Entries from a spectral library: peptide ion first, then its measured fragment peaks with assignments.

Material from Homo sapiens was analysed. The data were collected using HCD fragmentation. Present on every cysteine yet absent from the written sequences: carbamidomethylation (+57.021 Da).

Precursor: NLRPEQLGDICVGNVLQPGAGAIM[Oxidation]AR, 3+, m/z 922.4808
110.072|67
129.102|92
133.043|100 "Imm-C(cam)"
136.076|74
172.072|70 "GN internal"
175.119|89 "y1"
226.118|73 "QP internal"
227.175|120
242.150|72 "QL internal"
253.129|103
271.140|144 "VGN internal"
326.243|119
334.139|217
384.233|165 "b3"
430.226|244 "y9++"
485.248|73
512.263|94 "b9++"
634.336|129 "y6"
648.821|106 "b11++"
698.373|95
738.390|102 "b6"
762.393|120 "y8"
783.892|67 "b14++"
795.447|752 "y9-CH4SO"
833.420|341 "b15++"
851.475|86 "b7"
859.444|999 "y9"
904.440|246
987.504|231 "y10"
1023.520|356 "b9"
1036.590|188 "y11-CH4SO"
1100.591|227 "y11"
1101.576|92
1127.595|73
1136.607|232 "b10"
1205.620|69
1296.641|124 "b11"
1367.712|81 "a12"
1395.705|95 "b12"
1566.764|94 "b14"
Certainty: 99%

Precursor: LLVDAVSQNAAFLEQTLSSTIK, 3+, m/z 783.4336
101.072|197 "Imm-Q"
102.056|121 "Imm-E"
120.081|999 "Imm-F"
129.102|222 "y1-H2O"
133.061|176
136.076|738
147.113|136 "y1"
199.143|440
199.180|354 "a2"
227.102|109
227.175|370 "b2"
229.155|321
242.151|258
243.109|277 "QN internal"
243.134|127 "LE internal"
258.107|122 "EQ internal"
282.180|132
356.192|124
415.200|109
512.310|116 "b5"
535.306|351 "y5"
631.296|110
648.395|121 "y6"
749.436|118 "y7"
766.370|243
785.465|272
837.413|389
877.500|452 "y8"
940.507|254 "b9"
1006.546|624 "y9"
1082.562|225 "b11"
1099.540|342
1119.607|236 "y10"
1120.628|210
1191.575|198
1255.538|245
1256.578|244
1266.688|273 "y11"
1267.673|132
1337.726|130 "y12"
Certainty: 99%

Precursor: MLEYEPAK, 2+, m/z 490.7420
110.072|31
120.081|29
129.103|193 "y1-H2O"
130.086|92 "y1-NH3"
136.076|102 "Imm-Y"
141.102|52 "PA-CO internal"
147.113|178 "y1"
159.092|80
159.112|22
169.097|55 "PA internal"
170.060|54
172.116|325
187.108|25
200.139|21 "y2-H2O"
215.139|49 "LE-CO internal"
217.137|999 "a2"
243.134|58 "LE internal"
245.132|167 "b2"
247.107|23
251.150|24
265.119|24 "EY-CO internal"
275.103|24 "EY-H2O internal"
293.114|31 "EY internal"
297.192|26 "y3-H2O"
298.109|28
315.203|785 "y3"
426.236|107 "y4-H2O"
444.248|27 "y4"
531.549|52
531.797|27
537.338|71
554.263|22
604.365|25
607.310|235 "y5"
693.043|28
697.471|58
718.342|133 "y6-H2O"
736.352|606 "y6"
777.416|25
849.437|320 "y7"
Certainty: 99%

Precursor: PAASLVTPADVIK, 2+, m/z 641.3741
101.072|56
110.072|101
120.081|92
129.103|160 "y1-H2O"
130.087|58 "y1-NH3"
136.076|51
141.103|165 "a2"
143.118|55
147.113|129 "y1"
169.098|228 "b2"
175.120|69
186.088|43
199.108|56
201.124|55
240.135|103 "b3"
244.166|172
254.150|54
260.197|45 "y2"
282.146|75
284.126|61 "PAD internal"
296.161|53
299.172|58 "a4"
309.156|54 "b4-H2O"
323.209|52
327.169|64 "b4"
341.219|999
358.152|63
383.193|58 "PADV internal"
412.257|193
456.277|105
457.221|56
474.287|469
622.358|72 "b7-H2O"
623.345|108
709.389|49
729.429|43
743.433|82 "y7"
752.409|43
842.502|71 "y8"
856.459|44
Certainty: 99%